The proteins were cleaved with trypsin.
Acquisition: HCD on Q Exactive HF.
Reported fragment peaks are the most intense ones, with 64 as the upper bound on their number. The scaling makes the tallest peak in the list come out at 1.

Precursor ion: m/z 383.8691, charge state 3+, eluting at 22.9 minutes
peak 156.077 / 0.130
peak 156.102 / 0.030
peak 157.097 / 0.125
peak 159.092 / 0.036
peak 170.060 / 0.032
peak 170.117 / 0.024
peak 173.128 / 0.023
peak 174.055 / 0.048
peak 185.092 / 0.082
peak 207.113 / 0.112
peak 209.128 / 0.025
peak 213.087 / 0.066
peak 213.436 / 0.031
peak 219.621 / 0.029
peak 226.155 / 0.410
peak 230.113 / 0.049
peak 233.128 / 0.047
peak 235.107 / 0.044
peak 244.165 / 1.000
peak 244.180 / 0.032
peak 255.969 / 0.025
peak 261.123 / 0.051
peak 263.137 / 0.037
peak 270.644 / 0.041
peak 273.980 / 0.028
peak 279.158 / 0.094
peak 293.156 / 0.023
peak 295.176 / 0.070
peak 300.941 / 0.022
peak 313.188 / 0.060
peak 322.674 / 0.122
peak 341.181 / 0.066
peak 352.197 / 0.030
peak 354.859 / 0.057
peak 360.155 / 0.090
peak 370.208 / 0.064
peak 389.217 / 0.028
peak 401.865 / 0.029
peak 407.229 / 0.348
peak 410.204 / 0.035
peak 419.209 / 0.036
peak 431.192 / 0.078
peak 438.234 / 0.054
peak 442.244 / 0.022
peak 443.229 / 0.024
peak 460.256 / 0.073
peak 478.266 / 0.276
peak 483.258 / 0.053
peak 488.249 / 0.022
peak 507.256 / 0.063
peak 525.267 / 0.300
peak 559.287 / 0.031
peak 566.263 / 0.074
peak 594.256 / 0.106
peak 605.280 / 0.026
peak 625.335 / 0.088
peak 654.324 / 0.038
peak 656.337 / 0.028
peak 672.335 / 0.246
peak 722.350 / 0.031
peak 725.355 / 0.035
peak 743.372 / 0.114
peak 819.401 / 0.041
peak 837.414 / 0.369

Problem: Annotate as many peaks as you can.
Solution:
mz,ion
244.165,y2
226.155,y2-18
837.414,y7
407.229,y3
525.267,b5
478.266,y4
672.335,b6
157.097,b3^2
743.372,b7
207.113,int. AY-28
594.256,int. PDFAY
360.155,int. PDF
625.335,y5
185.092,b2
431.192,int. PDFA
460.256,y4-18
295.176,b3-18
341.181,int. KPD
213.087,int. PD
507.256,b5-18
313.188,b3
354.859,y9^3
438.234,int. PKPD
483.258,y8^2
261.123,int. YP
233.128,int. YP-28
235.107,int. AY
819.401,y7-18
654.324,b6-18
263.137,b5^2
419.209,y7^2
410.204,y7-18^2
725.355,b7-18
722.350,y6-18
656.337,int. PKPDFA
389.217,y3-18
488.249,int. KPDF

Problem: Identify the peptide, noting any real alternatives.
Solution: SPKPDFAYPK, probability 0.99